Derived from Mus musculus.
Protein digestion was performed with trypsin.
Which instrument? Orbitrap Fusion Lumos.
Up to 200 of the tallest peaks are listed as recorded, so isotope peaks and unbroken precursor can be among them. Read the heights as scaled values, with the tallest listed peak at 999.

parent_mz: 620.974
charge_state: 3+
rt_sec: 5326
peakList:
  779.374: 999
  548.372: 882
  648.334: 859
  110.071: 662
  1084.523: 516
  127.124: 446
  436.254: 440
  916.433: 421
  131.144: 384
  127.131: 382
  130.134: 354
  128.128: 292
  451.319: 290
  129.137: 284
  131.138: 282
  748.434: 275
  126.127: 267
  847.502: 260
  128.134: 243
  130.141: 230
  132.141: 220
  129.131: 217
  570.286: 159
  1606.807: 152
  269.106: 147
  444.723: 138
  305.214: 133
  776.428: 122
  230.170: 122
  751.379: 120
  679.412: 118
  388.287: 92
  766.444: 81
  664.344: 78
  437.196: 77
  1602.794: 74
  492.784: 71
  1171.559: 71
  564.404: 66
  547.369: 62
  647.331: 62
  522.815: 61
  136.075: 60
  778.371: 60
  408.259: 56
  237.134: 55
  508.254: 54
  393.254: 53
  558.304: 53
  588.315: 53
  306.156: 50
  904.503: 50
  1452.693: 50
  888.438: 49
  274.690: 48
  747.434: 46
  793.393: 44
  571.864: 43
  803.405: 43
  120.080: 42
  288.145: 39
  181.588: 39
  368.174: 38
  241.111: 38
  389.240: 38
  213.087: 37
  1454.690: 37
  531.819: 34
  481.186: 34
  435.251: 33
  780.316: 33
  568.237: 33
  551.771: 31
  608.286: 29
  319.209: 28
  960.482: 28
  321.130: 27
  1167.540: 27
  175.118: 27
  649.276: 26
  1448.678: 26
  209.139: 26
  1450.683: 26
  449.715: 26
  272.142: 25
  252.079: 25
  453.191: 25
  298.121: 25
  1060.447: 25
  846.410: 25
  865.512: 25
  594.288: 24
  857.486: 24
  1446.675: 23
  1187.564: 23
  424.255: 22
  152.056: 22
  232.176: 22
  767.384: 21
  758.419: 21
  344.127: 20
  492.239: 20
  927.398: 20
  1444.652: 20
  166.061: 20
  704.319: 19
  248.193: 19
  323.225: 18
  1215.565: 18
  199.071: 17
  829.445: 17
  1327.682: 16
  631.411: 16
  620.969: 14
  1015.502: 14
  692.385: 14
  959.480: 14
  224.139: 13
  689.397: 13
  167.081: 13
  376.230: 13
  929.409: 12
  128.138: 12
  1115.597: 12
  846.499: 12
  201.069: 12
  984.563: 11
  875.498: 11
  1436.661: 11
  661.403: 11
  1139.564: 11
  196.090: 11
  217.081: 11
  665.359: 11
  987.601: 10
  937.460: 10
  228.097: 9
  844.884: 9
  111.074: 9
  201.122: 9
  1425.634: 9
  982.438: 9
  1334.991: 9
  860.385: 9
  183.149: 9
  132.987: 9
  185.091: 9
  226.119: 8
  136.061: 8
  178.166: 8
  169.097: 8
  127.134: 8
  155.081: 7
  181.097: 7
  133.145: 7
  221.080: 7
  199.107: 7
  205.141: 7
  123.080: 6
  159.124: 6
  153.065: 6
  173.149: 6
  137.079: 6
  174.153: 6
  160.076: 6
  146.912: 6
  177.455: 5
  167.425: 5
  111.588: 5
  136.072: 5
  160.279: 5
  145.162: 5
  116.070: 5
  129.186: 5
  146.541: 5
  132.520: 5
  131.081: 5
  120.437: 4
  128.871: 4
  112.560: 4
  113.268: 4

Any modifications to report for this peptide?
Yes, the peptide has a TMTpro tag on the N-terminus, phosphorylation on S7 and a TMTpro tag on K10.

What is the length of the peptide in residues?
Residues: 10.

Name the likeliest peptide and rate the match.
(tmtpro)-MPDMHVS(ph)MPK(tmtpro)
How sure: 0.99

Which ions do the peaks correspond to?
110.071 = imm. H | 111.074 = imm. H isotope | 126.127 = tag reporter | 127.124 = tag reporter | 127.131 = tag reporter | 127.134 = tag reporter | 128.128 = tag reporter | 128.134 = tag reporter | 128.138 = tag reporter | 129.131 = tag reporter | 129.137 = tag reporter | 130.134 = tag reporter | 130.141 = tag reporter | 131.138 = tag reporter | 131.144 = tag reporter | 132.141 = tag reporter | 133.145 = tag reporter | 185.091 = int(PD-CO) | 209.139 = int(HV-CO) | 213.087 = int(PD) | 237.134 = int(HV) | 241.111 = int(MH-CO) | 269.106 = int(MH) | 274.690 = y2++ | 305.214 = intact tag | 344.127 = int(PDM) | 368.174 = int(MHV) | 408.259 = a1 | 424.255 = y5-H3PO4++ | 436.254 = b1 | 449.715 = b5-H2O++ | 451.319 = y1 | 481.186 = int(PDMH) | 492.784 = y6-H3PO4++ | 508.254 = b6++ | 548.372 = y2 | 558.304 = y7-H3PO4++ | 588.315 = parent-H3PO4+++ | 608.286 = b8-H3PO4++ | 620.969 = parent+++ | 648.334 = b3 | 661.403 = y3-H2O | 664.344 = y9-H3PO4++ | 679.412 = y3 | 748.434 = y4-H3PO4 | 751.379 = a4 | 779.374 = b4 | 846.410 = y4 | 847.502 = y5-H3PO4 | 888.438 = a5 | 916.433 = b5 | 984.563 = y6-H3PO4 | 1015.502 = b6 | 1084.523 = b7-H3PO4 | 1115.597 = y7-H3PO4 | 1215.565 = b8-H3PO4 | 1327.682 = y9-H3PO4

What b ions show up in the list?
b1, b3, b4, b5 and b6.